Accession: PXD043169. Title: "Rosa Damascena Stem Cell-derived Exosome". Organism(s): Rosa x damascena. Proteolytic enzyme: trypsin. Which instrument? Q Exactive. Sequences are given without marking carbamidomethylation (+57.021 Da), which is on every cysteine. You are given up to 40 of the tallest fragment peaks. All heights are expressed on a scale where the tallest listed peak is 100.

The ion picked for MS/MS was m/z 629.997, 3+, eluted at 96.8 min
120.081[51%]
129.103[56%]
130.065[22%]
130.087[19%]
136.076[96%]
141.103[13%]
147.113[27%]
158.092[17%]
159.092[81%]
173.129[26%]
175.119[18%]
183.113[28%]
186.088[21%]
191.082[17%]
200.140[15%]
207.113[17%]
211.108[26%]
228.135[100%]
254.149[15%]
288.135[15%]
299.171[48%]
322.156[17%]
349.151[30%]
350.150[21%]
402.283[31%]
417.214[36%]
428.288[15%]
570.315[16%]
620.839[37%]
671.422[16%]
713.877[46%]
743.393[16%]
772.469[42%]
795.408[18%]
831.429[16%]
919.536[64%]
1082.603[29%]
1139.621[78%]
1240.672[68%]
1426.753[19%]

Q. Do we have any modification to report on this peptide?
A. Negative.

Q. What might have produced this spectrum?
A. INAYWTGYFTSRPALK 0.99

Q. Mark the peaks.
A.
  147.113 y_1
  428.288 y_4
  671.422 y_6
  772.469 y_7
  919.536 y_8
  1082.603 y_9
  1139.621 y_10
  570.315 y_10²⁺
  1240.672 y_11
  620.839 y_11²⁺
  1426.753 y_12
  713.877 y_12²⁺
  795.408 y_13²⁺
  228.135 b_2
  299.171 b_3
  129.103 y_1-H2O
  130.087 y_1-NH3
  211.108 b_2-NH3
  200.140 a_2
  158.092 internal-NA-CO
  186.088 internal-NA
  288.135 internal-WT
  322.156 internal-YW-CO
  349.151 internal-NAY
  350.150 internal-YW
  120.081 Imm-F
  136.076 Imm-Y
  159.092 Imm-W

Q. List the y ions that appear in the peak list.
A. y1, y4, y6, y7, y8, y9, y10, y11, y12 and y13.